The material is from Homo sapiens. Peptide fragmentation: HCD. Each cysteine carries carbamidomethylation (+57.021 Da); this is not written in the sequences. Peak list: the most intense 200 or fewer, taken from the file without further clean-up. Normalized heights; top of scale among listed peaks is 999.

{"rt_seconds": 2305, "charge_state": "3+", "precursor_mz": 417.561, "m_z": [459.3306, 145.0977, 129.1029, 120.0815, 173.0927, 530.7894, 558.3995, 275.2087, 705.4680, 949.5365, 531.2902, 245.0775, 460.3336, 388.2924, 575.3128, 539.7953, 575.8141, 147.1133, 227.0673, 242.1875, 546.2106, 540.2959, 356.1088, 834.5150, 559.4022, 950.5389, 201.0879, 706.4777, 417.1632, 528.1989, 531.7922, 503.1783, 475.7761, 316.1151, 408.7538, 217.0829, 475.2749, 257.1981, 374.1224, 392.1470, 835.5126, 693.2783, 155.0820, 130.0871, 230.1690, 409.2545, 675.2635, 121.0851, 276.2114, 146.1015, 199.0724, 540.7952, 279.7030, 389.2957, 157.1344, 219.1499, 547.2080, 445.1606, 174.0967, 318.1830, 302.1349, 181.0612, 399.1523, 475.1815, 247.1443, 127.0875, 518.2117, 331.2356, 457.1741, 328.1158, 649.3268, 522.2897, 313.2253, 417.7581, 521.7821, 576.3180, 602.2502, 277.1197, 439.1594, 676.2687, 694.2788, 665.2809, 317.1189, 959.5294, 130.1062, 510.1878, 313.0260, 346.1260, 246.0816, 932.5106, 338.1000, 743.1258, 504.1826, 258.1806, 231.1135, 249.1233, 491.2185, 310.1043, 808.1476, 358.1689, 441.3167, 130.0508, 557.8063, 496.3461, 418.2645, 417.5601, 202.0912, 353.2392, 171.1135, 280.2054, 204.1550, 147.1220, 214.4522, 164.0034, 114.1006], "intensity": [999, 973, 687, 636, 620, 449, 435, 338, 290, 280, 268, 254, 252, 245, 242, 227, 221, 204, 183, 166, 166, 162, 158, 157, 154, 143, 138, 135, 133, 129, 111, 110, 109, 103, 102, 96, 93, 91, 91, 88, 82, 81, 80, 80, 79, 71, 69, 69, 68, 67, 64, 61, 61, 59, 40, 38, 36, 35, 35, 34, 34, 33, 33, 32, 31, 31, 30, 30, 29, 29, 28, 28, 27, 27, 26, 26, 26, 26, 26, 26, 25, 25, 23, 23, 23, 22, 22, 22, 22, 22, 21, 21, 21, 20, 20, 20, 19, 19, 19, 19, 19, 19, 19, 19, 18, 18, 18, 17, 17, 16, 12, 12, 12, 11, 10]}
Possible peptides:
1. TAEN[+0.9840]EFVALKK (confidence 0.99)
Mods: deamidation on N4
Chemical formula: C56H91N13O19
Calculated monoisotopic mass: 1249.6554 Da
Matched intensity: 92%
Marked peaks:
y1	147.1133
y2	275.2087
y3	388.2924
y4	459.3306
y4^2+	230.1690
y5	558.3995
y5^2+	279.7030
y6	705.4680
y6^2+	353.2392
y7	834.5150
y8	949.5365
y8^2+	475.2749
y9^2+	539.7953
y10^2+	575.3128
b2	173.0927
b3	302.1349
b5	546.2106
b6	693.2783
y1-H2O	129.1029
y1-NH3	130.0871
y2-H2O	257.1981
y2-NH3	258.1806
y4-H2O	441.3167
y7-H2O^2+	408.7538
y8-NH3	932.5106
y9-H2O^2+	530.7894
b2-H2O	155.0820
b4-H2O	399.1523
b5-H2O	528.1989
b6-H2O	675.2635
a2	145.0977
a5	518.2117
a6	665.2809
precursor^3+	417.5601
internal-VA	171.1135
internal-AE	201.0879
internal-EN[+0.9840]-CO	217.0829
internal-FV-CO	219.1499
internal-EN[+0.9840]-H2O	227.0673
internal-LK	242.1875
internal-EN[+0.9840]	245.0775
internal-FV	247.1443
internal-EF-CO	249.1233
internal-EF	277.1197
internal-ALK	313.2253
internal-AEN[+0.9840]	316.1151
internal-FVA	318.1830
internal-EN[+0.9840]E-H2O	356.1088
internal-EN[+0.9840]E	374.1224
internal-N[+0.9840]EF	392.1470
internal-AEN[+0.9840]E	445.1606
internal-N[+0.9840]EFV	491.2185
imm F	120.0815
imm F M+1	121.0851
y1-H2O M+1	130.1062
a2 M+1	146.1015
b2 M+1	174.0967
internal-AE M+1	202.0912
internal-EN[+0.9840] M+1	246.0816
y2 M+1	276.2114
y5^2+ M+1	280.2054
internal-AEN[+0.9840] M+1	317.1189
y3 M+1	389.2957
y7-H2O^2+ M+1	409.2545
y4 M+1	460.3336
y8^2+ M+1	475.7761
y9-H2O^2+ M+1	531.2902
y9-H2O^2+ M+2	531.7922
y9^2+ M+1	540.2959
y9^2+ M+2	540.7952
y5 M+1	559.4022
y10^2+ M+1	575.8141
y10^2+ M+2	576.3180
b6-H2O M+1	676.2687
b6 M+1	694.2788
y6 M+1	706.4777
y7 M+1	835.5126
y8 M+1	950.5389